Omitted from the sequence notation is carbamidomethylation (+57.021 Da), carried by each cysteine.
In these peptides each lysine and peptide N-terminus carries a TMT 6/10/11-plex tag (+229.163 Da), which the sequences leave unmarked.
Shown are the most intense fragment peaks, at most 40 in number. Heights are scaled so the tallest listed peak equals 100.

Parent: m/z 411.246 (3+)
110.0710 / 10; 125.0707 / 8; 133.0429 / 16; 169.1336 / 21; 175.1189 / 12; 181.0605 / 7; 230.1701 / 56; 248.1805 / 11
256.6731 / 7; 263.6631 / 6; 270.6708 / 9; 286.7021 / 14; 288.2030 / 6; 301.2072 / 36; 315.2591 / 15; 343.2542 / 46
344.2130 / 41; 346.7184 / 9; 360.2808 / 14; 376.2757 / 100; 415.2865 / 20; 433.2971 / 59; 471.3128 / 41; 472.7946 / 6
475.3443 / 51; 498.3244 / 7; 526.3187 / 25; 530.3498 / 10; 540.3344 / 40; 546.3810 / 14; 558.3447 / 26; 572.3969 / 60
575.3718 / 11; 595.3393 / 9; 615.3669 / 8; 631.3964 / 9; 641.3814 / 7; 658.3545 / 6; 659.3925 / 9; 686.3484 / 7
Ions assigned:
y1: 376.2757
y2: 433.2971
y3: 546.3810
b1: 301.2072
b3: 526.3187
b4: 686.3484
y2-H2O: 415.2865
a3: 498.3244
a4: 658.3545
imm(C(cam)): 133.0429
whole tag: 230.1701
Match: APQCLGK (very high, 99%)
PTMs: only the fixed ones
Elemental formula: C48[13C]8H96N12[15N]2O14S
Share of listed intensity explained: 40%
Bonds covered: 5 of 6
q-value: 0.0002
Source protein: Heterogeneous nuclear ribonucleoprotein U (Hnrnpu, Q6IMY8)
Residues: 533-539
Species: Rattus norvegicus
Residues whose order the peaks leave open: P2-Q3

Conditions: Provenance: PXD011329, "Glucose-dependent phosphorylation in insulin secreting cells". Source species: Rattus norvegicus. The proteins were cleaved with trypsin. Spectra were acquired on LTQ Orbitrap Elite.